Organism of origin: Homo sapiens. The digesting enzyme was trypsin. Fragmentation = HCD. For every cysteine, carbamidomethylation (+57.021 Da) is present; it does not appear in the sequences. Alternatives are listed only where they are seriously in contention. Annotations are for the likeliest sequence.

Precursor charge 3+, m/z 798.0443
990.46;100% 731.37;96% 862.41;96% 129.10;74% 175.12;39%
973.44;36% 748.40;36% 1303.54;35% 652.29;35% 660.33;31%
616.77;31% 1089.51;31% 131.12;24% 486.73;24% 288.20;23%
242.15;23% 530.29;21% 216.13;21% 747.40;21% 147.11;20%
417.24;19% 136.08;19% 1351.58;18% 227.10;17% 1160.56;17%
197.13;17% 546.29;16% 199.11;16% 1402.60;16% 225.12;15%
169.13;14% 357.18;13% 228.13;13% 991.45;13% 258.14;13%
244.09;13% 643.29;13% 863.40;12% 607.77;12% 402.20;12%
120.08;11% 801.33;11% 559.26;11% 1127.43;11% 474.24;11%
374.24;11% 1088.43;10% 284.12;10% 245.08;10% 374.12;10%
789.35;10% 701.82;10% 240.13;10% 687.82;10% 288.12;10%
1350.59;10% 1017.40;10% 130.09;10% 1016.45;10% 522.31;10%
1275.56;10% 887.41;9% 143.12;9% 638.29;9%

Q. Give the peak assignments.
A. 175.12 (y1), 288.20 (y2), 417.24 (y3), 546.29 (y4), 660.33 (y5), 731.37 (y6), 862.41 (y7), 990.46 (y8), 1160.56 (y10), 216.13 (b2), 402.20 (b4), 530.29 (b5), 559.26 (b10 2+), 616.77 (b11 2+), 652.29 (b12 2+), 701.82 (b13 2+), 973.44 (y8-NH3), 486.73 (y8-H2O 2+), 199.11 (b2-NH3), 607.77 (b11-H2O 2+), 643.29 (b12-H2O 2+), 227.10 (PE internal), 228.13 (VQ internal), 240.13 (EK-H2O internal), 244.09 (NE internal), 258.14 (EK internal), 288.12 (TDA internal)

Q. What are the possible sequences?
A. SKGEKPEMETDAVQMANEELR
Certainty: confident, 99%

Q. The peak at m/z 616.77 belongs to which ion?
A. The ion b11 2+ gives the peak at m/z 616.77; it corresponds to the first 11 residues (SKGEKPEMETD), charge 2+.

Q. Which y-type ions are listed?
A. y1, y2, y3, y4, y5, y6, y7, y8 and y10.

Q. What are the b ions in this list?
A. b2, b4, b5, b10, b11, b12 and b13.